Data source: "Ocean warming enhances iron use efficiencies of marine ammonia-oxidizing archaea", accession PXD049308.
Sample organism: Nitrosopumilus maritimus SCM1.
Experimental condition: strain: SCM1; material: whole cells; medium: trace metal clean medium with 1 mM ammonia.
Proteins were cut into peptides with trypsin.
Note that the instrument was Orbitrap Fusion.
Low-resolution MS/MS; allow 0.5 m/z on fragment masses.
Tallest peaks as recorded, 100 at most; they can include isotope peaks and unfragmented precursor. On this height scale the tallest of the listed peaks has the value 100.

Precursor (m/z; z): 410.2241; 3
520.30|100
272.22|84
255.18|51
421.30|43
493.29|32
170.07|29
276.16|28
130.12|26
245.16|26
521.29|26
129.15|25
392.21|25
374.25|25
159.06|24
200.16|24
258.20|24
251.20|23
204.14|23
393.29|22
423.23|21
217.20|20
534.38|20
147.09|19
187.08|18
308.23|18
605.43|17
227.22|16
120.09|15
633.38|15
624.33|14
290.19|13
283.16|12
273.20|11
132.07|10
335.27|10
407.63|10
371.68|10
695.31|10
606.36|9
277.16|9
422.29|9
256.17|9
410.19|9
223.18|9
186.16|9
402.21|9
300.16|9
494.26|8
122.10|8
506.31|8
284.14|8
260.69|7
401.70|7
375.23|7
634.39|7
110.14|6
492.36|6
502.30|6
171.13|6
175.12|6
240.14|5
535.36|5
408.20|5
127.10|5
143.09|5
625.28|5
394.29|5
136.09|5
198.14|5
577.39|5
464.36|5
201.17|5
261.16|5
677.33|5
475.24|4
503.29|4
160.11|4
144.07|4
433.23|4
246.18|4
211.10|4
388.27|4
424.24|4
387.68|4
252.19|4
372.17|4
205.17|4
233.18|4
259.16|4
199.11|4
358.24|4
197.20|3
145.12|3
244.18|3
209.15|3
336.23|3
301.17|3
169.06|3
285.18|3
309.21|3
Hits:
1. HLGILAMTGMGK - 0.99
PTMs: none
Mass error: +3.0 ppm
Matched intensity: 31%
Cleavages seen: 10 of 11
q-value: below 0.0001
Source protein: Helicase HerA central domain-containing protein (Nmar_1243, A9A1G0)
Protein positions: 152-163
Neutral mass: 1227.650 Da
Assignments: 147.09 y1, 204.14 y2, 335.27 y3, 392.21 y4, 493.29 y5, 624.33 y6, 695.31 y7, 251.20 b2, 308.23 b3, 421.30 b4, 534.38 b5, 605.43 b6, 129.15 y1-H2O, 130.12 y1-NH3, 186.16 y2-H2O, 374.25 y4-H2O, 475.24 y5-H2O, 233.18 b2-H2O, 290.19 b3-H2O, 223.18 a2, 422.29 b4 iso1, 494.26 y5 iso1, 535.36 b5 iso1, 625.28 y6 iso1